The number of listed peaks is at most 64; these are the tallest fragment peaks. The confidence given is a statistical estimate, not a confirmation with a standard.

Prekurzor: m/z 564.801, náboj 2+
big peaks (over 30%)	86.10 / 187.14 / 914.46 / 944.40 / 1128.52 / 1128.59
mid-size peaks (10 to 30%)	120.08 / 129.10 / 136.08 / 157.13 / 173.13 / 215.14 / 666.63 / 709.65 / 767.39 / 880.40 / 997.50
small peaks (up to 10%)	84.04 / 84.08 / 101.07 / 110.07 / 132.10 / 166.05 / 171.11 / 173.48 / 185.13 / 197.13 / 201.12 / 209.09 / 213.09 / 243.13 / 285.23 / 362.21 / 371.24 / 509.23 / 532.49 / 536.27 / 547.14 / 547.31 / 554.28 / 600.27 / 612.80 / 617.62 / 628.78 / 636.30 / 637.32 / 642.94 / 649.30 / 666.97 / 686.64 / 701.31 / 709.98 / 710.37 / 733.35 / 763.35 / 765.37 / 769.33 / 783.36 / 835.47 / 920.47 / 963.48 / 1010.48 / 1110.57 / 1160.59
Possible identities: {"TLFGYGKTEL": "99%"}
Formula: C53H81N11O16
Protein match: PAS domain-containing serine/threonine-protein kinase (PASK, Q96RG2)
Taxon: Homo sapiens
Observed mass: 1127.587 Da
Fragment assignments:
132.10 → y1
547.31 → y5
710.37 → y6
767.39 → y7
914.46 → y8
215.14 → b2
362.21 → b3
997.50 → b9
243.13 → y2-H2O
197.13 → b2-H2O
187.14 → a2
1128.59 → prec
84.04 → imm E-H2O
84.08 → imm K-NH3
86.10 → imm L/I
120.08 → imm F
136.08 → imm Y

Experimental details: Sample: Homo sapiens. Sample conditions: run type: fraction series; strain: SK-N-MC expressing HLA-A*02:01; material: cells; health: Ewing sarcoma; treatment: untreated; extract: HLA class I peptides (bb7.2 immunoprecipitation); fraction: 5. Digestion enzyme: none used. Run on Orbitrap Fusion.